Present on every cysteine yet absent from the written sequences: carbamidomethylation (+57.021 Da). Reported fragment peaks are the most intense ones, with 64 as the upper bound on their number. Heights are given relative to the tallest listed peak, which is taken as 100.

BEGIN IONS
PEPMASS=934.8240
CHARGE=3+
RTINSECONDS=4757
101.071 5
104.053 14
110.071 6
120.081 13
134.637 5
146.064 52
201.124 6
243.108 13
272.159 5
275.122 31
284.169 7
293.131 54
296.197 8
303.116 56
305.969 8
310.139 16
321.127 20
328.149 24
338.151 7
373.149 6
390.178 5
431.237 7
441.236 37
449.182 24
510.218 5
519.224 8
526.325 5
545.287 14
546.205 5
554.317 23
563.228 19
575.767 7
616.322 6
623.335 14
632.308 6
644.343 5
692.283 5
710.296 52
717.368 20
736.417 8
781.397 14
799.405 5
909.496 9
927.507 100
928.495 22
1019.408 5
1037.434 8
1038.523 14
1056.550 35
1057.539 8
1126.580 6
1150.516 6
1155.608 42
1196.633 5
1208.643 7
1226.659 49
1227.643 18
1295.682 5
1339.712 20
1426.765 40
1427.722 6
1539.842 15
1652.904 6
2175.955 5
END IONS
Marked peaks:
ion	m/z
y2	284.169
y3	431.237
y4	545.287
y5	616.322
y6	717.368
y8	927.507
y9	1056.550
y10	1155.608
y11	1226.659
y12	1339.712
y13	1426.765
y14	1539.842
y15	1652.904
b2	321.127
b3	449.182
b4	563.228
b5	710.296
b8	1037.434
b9	1150.516
y8-18	909.496
y9-18	1038.523
y11-18	1208.643
b2-18	303.116
b4-17	546.205
b5-18	692.283
a1	146.064
a2	293.131
internal-LS	201.124
internal-QN	243.108
internal-SLA	272.159
internal-PTE-18	310.139
internal-PTE	328.149
internal-FQN	390.178
internal-PTEL	441.236
internal-PTELL	554.317
internal-PLTANF	644.343
imm. Q	101.071
imm. M	104.053
imm. H	110.071
imm. F	120.081
Top hit: [+26.0157]-M[+15.9949]FQNFPTELLLSLAVEPLTANFHK
Estimated confidence: strong, 85%
Calculated monoisotopic mass: 2801.4462 Da | Share of listed intensity explained: 80% | Bonds covered: 18 of 23 | Order not shown by the fragments: M1-F2, P6-E8, P17-L18, H23-K24

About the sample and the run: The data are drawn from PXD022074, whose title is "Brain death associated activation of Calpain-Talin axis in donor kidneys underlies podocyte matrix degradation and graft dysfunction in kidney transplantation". Sample: Homo sapiens. Protease: trypsin. The mass spectrometer was Q Exactive HF.